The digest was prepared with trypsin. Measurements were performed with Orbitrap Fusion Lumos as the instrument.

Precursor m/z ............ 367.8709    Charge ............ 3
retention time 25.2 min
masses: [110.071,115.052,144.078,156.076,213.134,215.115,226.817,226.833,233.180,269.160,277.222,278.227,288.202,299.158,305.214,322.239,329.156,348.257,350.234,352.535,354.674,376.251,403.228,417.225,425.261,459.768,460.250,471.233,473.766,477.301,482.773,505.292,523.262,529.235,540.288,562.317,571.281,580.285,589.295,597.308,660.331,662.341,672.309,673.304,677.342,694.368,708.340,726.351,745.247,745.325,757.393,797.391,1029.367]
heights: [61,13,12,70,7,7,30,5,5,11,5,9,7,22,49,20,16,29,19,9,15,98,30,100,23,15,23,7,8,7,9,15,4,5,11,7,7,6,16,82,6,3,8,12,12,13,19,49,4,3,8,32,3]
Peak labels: 156.076 = y(1) +H; 269.160 = y(2) +L; 425.261 = y(3) +R; 213.134 = y(3)(2+); 540.288 = y(4) +D; 597.308 = y(5) +G; 299.158 = y(5)(2+); 726.351 = y(6) +E; 376.251 = b(1) +(tmtpro)-A; 505.292 = b(2) +E; 562.317 = b(3) +G; 677.342 = b(4) +D; 417.225 = b(5)(2+) +R; 473.766 = b(6)(2+) +L; 523.262 = y(4)-NH3; 580.285 = y(5)-NH3; 708.340 = y(6)-H2O; 354.674 = y(6)-H2O(2+); 348.257 = a(1); 477.301 = a(2); 329.156 = internal GDR; 110.071 = imm H; 305.214 = intact tag
First choice: (tmtpro)-AEGDRLH - confident
Mods: a TMTpro tag on the N-terminus
Theoretical neutral mass: 1100.5899 Da
Intensity explained: 68%
Bonds covered: 6 of 6
Observed mass: 1100.591 Da
Termini: one end was not made by the enzyme
Order taken from the database: none